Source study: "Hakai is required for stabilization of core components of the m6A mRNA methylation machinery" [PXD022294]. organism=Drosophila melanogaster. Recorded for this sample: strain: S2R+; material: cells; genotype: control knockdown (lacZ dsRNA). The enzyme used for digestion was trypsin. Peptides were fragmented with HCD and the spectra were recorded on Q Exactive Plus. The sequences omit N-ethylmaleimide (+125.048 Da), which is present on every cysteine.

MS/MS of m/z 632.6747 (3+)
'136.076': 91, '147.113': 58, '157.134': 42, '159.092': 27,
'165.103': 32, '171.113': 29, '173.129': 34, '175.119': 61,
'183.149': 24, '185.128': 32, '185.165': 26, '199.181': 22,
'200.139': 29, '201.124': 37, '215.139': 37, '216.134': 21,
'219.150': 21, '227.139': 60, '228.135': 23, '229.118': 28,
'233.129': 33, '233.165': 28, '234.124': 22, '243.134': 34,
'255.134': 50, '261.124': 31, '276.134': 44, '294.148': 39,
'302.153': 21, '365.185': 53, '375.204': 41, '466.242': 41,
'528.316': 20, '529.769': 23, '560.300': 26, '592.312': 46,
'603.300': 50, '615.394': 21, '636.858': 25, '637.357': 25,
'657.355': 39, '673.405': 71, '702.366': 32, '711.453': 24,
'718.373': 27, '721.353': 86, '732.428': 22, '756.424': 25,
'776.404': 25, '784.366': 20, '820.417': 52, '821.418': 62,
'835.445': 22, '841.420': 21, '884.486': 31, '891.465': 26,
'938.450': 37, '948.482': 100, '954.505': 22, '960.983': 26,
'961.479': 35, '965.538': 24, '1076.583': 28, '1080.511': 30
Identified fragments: 948.482 y9; 721.353 y6; 673.405 b6; 147.113 y1; 365.185 y3; 820.417 y7; 603.300 y11-H2O++; 592.312 y5; 375.204 internal-NFL; 294.148 y2; 657.355 y6-CH4SO; 884.486 y9-CH4SO; 200.139 b2; 1076.583 b10; 891.465 y8; 756.424 y7-CH4SO; 529.769 y10-H2O++; 228.135 internal-GAV; 528.316 y5-CH4SO
Candidate: AKNFLVFQGAVENIAM[Oxidation]K
Confidence: 0.99
Not ruled out: none
Modified residues: oxidation on M16
Chemical formula: C86H138N22O24S
Precursor mass error: +2.5 ppm
Matched intensity: 37%
Bonds covered: 10 of 16
Organism: Drosophila melanogaster
Stretches of unproven order: A1-K2, N3-V6, F7-Q8, N13-I14